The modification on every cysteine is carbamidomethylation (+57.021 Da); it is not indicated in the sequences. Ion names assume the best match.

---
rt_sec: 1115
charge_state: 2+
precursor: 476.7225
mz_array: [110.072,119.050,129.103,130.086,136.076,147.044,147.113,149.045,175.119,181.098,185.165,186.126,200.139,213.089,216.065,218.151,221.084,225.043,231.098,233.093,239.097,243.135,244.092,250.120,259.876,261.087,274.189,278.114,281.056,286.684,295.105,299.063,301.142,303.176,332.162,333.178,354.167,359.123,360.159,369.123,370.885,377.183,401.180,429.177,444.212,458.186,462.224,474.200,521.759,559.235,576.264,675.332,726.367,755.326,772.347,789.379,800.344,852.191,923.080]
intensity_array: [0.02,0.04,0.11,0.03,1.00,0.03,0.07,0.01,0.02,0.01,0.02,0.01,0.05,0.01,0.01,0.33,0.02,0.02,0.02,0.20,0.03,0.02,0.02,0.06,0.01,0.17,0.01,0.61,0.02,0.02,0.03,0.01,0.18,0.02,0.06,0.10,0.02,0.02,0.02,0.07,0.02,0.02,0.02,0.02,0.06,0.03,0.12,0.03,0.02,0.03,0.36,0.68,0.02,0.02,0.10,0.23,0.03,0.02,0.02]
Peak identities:
mz,ion
147.113,y1
218.151,y2
333.178,y3
462.224,y4
576.264,y5
675.332,y6
789.379,y7
278.114,b2
377.183,b3
129.103,y1-H2O
130.086,y1-NH3
200.139,y2-H2O
444.212,y4-H2O
559.235,y5-NH3
772.347,y7-NH3
261.087,b2-NH3
360.159,b3-NH3
474.200,b4-NH3
250.120,a2
244.092,internal NE
359.123,internal NED
458.186,internal VNED
136.076,imm Y
Shortlist:
#1 YNVNEDAK (prob. 99%)
Formula: C40H61N11O16
Intensity explained: 79%
Backbone bonds with an ion: 7 of 7
Precursor neutral mass: 951.430 Da
Order taken from the database: none

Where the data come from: organism=Homo sapiens. Proteins were digested with trypsin. Fragmentation was done with HCD.